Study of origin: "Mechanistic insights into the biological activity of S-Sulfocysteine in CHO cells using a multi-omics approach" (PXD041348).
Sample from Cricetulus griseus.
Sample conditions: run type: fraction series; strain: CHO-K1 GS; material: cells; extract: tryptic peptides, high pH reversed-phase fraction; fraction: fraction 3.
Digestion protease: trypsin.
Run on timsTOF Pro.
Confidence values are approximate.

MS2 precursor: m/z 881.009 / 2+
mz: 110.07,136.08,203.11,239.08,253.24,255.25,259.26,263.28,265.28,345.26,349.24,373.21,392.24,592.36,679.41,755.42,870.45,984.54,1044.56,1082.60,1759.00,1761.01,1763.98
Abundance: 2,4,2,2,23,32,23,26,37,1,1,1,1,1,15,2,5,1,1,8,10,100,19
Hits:
#1 [TMTpro]-SLSYDLVPMK[TMTpro] | 85%
PTMs: a TMTpro tag on the N-terminus and a TMTpro tag on K10 | Formula: C68[13C]14H135N13[15N]4O22S | Calculated monoisotopic mass: 1760.0039 Da | Intensity explained: 43% | Bond coverage: 5 of 9 | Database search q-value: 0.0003 | Neutral mass: 1760.003 Da | Specificity: one end was not made by the enzyme | Order not shown by the fragments: L2-S3, L6-V7, P8-K10
Explained peaks: imm Y (136.08), b1 (392.24), b3 (592.36), y3 (679.41), b4 (755.42), b5 (870.45), b7 (1082.60), prec (1761.01)